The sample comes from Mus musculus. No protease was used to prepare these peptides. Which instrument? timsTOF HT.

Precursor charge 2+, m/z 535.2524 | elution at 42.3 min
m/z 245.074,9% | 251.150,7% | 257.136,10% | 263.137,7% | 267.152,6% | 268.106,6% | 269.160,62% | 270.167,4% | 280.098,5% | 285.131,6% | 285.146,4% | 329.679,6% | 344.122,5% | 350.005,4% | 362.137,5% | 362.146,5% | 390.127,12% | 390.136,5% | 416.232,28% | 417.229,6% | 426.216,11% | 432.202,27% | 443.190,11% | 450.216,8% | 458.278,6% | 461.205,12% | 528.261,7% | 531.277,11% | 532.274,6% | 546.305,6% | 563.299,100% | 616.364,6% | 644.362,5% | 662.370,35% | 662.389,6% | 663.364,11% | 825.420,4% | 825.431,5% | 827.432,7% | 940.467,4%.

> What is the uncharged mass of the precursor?
With 1.00728 as the proton mass, (m/z − 1.00728) × 2 = 1068.490 Da.

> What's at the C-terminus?
It is leucine or isoleucine (L/I).

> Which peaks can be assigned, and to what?
b2 245.07, y2-H2O 251.15, y2 269.16, b3-H2O 390.13, y3 416.23, FFH internal 432.20, y4 563.30, y5 662.37, y6 825.43, y7 940.47

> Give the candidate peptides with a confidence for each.
EDYVFFHL - very high

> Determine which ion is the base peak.
m/z 563.299 is due to y4, that is, the last 4 residues (FFHL), charge 1+.

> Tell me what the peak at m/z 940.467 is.
Identity of m/z 940.467: y7 - the last 7 residues (DYVFFHL), charge 1+.

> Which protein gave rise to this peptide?
Atrial natriuretic peptide receptor 1 (Npr1, P18293), residues 262 to 269; number of other genes with the same peptide: 1.

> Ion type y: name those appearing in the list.
y2, y3, y4, y5, y6 and y7.